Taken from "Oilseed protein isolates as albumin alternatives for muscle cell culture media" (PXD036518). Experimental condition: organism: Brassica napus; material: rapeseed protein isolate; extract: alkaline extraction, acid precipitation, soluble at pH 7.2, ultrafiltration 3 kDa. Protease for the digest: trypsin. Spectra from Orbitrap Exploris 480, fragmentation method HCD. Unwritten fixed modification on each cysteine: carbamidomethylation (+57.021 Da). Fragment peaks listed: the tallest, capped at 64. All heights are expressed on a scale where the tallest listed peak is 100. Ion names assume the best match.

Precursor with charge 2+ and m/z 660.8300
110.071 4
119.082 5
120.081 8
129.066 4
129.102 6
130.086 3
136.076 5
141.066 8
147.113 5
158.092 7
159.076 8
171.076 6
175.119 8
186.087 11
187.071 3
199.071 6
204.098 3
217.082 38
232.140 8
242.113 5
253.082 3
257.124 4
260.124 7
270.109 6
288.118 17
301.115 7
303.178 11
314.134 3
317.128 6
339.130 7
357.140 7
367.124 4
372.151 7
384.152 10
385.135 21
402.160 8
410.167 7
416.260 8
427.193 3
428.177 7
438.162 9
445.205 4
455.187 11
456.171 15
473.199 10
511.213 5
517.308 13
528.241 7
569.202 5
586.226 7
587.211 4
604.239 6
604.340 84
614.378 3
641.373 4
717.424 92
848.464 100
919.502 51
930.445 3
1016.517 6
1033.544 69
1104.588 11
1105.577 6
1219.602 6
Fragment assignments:
mz,ion
175.119,y1 +R
232.140,y2 +G
303.178,y3 +A
416.260,y4 +L
517.308,y5 +T
604.340,y6 +S
717.424,y7 +I
848.464,y8 +M
919.502,y9 +A
1033.544,y10 +N
1104.588,y11 +A
1219.602,y12 +N[+0.9840]
217.082,b2 +TN[+0.9840]
288.118,b3 +A
402.160,b4 +N
473.199,b5 +A
604.239,b6 +M
158.092,y1-NH3
1016.517,y10-NH3
199.071,b2-H2O
270.109,b3-H2O
384.152,b4-H2O
385.135,b4-NH3
455.187,b5-H2O
456.171,b5-NH3
586.226,b6-H2O
587.211,b6-NH3
260.124,a3
445.205,a5
129.066,int(AG)
159.076,int(N[+0.9840]A-CO)
186.087,int(AN)
187.071,int(N[+0.9840]A)
257.124,int(ANA)
301.115,int(N[+0.9840]AN)
317.128,int(NAM)
372.151,int(N[+0.9840]ANA)
First choice: TN[+0.9840]ANAMISTLAGR
Match probability: 0.99
Mods: deamidation on N2
Calculated mass: 1319.6503 Da
Bond coverage: 12 of 12
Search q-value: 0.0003
Precursor neutral mass: 1319.645 Da